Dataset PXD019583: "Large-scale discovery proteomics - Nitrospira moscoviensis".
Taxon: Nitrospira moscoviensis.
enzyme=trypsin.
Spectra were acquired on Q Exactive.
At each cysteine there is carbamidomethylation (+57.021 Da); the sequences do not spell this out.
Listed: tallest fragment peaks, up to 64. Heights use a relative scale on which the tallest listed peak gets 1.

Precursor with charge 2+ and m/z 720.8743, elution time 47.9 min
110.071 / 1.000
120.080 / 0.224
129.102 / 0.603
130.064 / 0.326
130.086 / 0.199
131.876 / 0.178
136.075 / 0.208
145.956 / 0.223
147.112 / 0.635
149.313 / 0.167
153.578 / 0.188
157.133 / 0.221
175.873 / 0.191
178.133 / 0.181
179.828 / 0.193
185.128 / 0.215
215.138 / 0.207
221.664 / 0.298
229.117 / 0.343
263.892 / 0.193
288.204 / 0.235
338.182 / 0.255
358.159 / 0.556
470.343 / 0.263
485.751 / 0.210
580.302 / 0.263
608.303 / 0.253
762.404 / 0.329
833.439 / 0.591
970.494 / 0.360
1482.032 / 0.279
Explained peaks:
110.071 Imm-H
129.102 y1-18
130.086 y1-17
147.112 y1
229.117 b2
358.159 b3
485.751 y9^2
580.302 a5
608.303 b5
762.404 y7
833.439 y8
970.494 y9
Top candidate: IDELHAAGWTTVK
Conf.: 99%
Modified residues: none
Theoretical neutral mass: 1439.7409 Da
Intensity explained: 56%
Bonds covered: 6 of 12
Protein: Uncharacterized protein (NITMOv2_1458, A0A0K2GAB3)
Position in protein: 226-238
Order taken from the database: I1-D2, A7-V12